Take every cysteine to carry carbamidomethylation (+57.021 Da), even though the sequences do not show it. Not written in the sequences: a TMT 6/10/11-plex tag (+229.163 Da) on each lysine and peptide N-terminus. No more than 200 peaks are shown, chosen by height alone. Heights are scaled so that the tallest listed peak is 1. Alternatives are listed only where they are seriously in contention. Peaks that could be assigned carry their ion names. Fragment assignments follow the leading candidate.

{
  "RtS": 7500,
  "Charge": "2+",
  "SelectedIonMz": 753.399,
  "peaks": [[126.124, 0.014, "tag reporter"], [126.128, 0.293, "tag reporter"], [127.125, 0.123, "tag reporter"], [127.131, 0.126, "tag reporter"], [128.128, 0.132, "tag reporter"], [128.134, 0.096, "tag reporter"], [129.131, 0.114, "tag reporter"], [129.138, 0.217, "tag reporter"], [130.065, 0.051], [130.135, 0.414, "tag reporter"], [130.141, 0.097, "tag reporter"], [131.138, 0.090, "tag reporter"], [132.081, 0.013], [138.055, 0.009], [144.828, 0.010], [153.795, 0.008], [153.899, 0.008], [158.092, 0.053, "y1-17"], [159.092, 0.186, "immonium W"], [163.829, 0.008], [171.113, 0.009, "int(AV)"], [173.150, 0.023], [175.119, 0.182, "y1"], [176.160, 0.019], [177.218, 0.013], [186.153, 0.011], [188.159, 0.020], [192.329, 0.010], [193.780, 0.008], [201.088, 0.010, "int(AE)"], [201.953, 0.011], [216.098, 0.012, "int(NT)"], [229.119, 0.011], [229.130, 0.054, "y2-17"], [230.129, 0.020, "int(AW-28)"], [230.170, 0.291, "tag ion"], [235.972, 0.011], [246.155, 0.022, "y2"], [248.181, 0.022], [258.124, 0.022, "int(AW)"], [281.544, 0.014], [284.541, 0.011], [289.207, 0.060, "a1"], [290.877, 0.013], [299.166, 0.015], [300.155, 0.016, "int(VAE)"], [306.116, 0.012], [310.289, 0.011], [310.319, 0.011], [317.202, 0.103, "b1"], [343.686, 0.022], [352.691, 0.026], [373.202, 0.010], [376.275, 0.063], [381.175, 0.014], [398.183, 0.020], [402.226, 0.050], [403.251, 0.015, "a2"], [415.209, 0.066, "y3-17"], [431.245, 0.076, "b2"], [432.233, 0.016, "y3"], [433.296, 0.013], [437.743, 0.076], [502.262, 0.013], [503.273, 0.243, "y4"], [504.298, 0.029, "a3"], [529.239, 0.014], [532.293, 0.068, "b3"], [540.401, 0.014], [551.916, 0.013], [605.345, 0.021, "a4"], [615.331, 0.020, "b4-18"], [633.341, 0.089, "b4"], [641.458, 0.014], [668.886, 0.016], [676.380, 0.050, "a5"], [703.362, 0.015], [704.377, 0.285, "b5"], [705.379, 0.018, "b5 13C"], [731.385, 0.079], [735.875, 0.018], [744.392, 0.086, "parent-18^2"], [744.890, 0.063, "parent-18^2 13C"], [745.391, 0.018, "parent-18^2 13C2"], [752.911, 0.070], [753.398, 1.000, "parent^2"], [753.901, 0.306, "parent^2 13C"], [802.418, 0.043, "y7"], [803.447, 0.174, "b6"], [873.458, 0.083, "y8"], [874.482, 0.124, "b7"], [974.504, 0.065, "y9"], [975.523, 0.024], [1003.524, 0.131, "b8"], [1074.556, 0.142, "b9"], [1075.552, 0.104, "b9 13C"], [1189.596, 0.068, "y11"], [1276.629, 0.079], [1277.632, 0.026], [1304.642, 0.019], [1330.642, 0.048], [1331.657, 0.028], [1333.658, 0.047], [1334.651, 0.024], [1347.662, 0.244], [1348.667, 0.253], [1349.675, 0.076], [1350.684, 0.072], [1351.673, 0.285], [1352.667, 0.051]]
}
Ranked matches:
- SNTTAVAEAWAR	near certain
Mods: only the fixed ones | Formula: C62[13C]4H105N18[15N]O21 | Intensity explained: 74% | Backbone bonds with an ion: 11 of 11 | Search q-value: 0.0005 | Protein match: Tubulin alpha-1C chain (TUBA1C, Q9BQE3) | Protein positions: 379-390 | Peptide ends: one end was not made by the enzyme | Order taken from the database: none

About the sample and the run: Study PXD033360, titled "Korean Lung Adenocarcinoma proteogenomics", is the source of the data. The material is from Homo sapiens. The sample: material: lung tissue; clinical group: never-smoker lung adenocarcinoma without EGFR or ALK alteration; extract: tryptic peptides, high-pH reversed-phase fraction, global proteome; fraction: 9. Digested with trypsin. Tandem mass spectra were obtained on Q Exactive by means of HCD fragmentation.